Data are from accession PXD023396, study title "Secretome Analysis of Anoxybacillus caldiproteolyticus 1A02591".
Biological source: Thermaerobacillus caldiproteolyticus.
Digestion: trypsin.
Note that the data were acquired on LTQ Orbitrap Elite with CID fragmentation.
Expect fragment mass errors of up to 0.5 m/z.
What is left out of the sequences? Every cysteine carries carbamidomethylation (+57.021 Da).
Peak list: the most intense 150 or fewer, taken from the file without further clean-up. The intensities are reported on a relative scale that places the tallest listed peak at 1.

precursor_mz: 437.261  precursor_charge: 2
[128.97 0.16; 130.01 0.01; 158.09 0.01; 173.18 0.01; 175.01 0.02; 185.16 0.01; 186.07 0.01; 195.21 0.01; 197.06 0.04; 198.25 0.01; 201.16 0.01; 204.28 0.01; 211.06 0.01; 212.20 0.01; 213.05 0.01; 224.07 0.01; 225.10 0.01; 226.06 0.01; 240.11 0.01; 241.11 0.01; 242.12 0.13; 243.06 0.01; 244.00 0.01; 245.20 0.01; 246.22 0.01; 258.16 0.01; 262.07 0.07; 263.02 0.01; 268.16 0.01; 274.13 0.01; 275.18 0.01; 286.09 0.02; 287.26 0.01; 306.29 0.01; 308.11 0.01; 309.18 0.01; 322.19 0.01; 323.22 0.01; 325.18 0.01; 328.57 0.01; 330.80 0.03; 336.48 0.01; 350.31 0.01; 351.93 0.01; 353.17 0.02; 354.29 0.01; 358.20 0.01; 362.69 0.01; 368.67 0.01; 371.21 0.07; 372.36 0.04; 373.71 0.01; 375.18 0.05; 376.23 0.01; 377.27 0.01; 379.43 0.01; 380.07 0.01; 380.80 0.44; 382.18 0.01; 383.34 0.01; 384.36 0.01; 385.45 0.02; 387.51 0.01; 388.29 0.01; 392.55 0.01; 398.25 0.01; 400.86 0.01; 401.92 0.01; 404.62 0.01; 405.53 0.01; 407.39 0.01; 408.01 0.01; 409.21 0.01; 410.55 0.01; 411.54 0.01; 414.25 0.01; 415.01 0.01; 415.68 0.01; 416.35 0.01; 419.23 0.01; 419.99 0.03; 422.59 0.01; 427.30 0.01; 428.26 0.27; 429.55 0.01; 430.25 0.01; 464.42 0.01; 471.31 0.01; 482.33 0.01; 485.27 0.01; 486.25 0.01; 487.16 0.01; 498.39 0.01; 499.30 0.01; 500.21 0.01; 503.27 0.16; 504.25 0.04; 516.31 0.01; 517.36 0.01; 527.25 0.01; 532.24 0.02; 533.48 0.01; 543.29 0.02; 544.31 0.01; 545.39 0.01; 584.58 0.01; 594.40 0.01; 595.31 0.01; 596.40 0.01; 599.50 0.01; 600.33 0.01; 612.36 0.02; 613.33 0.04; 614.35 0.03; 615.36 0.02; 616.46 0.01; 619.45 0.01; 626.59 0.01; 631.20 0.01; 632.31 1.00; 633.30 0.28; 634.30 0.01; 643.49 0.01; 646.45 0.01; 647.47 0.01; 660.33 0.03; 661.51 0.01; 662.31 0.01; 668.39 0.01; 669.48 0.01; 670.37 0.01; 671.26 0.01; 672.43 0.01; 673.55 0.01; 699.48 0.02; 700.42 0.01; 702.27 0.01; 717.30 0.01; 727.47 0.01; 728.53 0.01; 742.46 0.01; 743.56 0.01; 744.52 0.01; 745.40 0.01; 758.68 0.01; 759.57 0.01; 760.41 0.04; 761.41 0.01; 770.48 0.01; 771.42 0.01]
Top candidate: IKEQLSR - confident
Molecular formula: C37H68N12O12; Intensity explained: 70%; Protein: Tyrosine--tRNA ligase (tyrS, A0A7V9Z4E0); Residues: 123-129; Measured neutral mass: 872.507 Da; Stretches of unproven order: S6-R7
Marked peaks: 242.12 -> b2 | 262.07 -> y2 | 353.17 -> b3-H2O | 354.29 -> b3-H2O 13C | 371.21 -> b3 | 375.18 -> y3 | 376.23 -> y3 13C | 380.80 -> y6^2 | 428.26 -> parent-H2O^2 | 503.27 -> y4 | 504.25 -> y4 13C | 632.31 -> y5 | 633.30 -> y5 13C | 760.41 -> y6 | 761.41 -> y6 13C